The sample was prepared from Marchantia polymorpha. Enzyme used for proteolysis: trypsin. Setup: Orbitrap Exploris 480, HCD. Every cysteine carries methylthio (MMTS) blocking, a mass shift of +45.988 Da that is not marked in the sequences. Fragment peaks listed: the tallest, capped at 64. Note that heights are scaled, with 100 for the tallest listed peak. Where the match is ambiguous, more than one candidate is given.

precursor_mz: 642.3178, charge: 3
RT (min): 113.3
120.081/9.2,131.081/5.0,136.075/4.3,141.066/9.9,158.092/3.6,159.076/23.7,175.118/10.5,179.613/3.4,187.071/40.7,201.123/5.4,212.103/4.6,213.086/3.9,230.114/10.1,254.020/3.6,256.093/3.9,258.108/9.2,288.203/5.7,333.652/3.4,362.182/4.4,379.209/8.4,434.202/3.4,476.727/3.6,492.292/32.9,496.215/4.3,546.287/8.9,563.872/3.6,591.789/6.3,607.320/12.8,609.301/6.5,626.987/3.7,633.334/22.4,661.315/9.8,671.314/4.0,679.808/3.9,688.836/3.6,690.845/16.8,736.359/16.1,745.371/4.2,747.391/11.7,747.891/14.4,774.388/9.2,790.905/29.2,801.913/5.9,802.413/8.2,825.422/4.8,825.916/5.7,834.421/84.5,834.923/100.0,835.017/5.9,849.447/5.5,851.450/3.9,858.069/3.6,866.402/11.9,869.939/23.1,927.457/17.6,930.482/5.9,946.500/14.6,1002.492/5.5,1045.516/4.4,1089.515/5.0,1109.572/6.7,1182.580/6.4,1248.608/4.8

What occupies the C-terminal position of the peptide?
R, arginine.

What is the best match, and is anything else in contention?
1. AN(+0.98)ASSLDRYPLEDLFGR, 0.99

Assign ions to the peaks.
imm(F) (120.081) | imm(Y) (136.075) | y(1)-NH3 (158.092) | a(2) (159.076) | y(1) (175.118) | b(2) (187.071) | int(SL) (201.123) | a(3) (230.114) | b(3) (258.108) | y(3)-NH3 (362.182) | y(3) (379.209) | y(4) (492.292) | y(5) (607.320) | y(10)^2+ (633.334) | y(11)^2+ (690.845) | y(6) (736.359) | y(12)^2+ (747.391) | y(12)^2+ iso1 (747.891) | y(13)^2+ (790.905) | y(14)-H2O^2+ (825.422) | y(14)-NH3^2+ (825.916) | y(14)^2+ (834.421) | y(14)^2+ iso1 (834.923) | y(7) (849.447) | y(15)^2+ (869.939) | y(16)^2+ (927.457) | y(8) (946.500) | y(9) (1109.572)

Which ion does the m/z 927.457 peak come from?
The signal at m/z 927.457 corresponds to y(16)^2+, namely the last 16 residues (NASSLDRYPLEDLFGR), charge 2+.

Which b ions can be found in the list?
b2 and b3.

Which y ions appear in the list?
y1, y3, y4, y5, y6, y7, y8, y9, y10, y11, y12, y13, y14, y15 and y16.

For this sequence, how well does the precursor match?
Calc. m/z 642.3182, error -0.6 ppm.